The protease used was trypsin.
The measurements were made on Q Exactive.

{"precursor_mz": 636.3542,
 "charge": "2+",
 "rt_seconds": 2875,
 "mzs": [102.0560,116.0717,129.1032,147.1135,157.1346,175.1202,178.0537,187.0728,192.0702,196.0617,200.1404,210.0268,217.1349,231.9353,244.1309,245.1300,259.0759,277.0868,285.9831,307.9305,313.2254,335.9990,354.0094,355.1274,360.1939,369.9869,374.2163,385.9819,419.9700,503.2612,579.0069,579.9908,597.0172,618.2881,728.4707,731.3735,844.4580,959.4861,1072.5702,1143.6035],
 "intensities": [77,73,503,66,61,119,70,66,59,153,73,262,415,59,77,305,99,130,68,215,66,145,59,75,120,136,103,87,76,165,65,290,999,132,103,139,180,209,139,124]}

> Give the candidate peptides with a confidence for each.
KAIDLIDEAGAR [99%]

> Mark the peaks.
y9 959.4861, y8 844.4580, y5 503.2612, y7 731.3735, y10 1072.5702, y6 618.2881, y11 1143.6035, y1 175.1202, y4 374.2163, imm(E) 102.0560, b2 200.1404, b3 313.2254

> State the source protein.
ATP-dependent Clp protease ATP-binding subunit ClpC1 (clpC1, A0R574), residues 398 to 409.

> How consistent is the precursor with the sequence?
The m/z calculates to 636.3513, so the error is +4.5 ppm.

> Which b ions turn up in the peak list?
b2 and b3.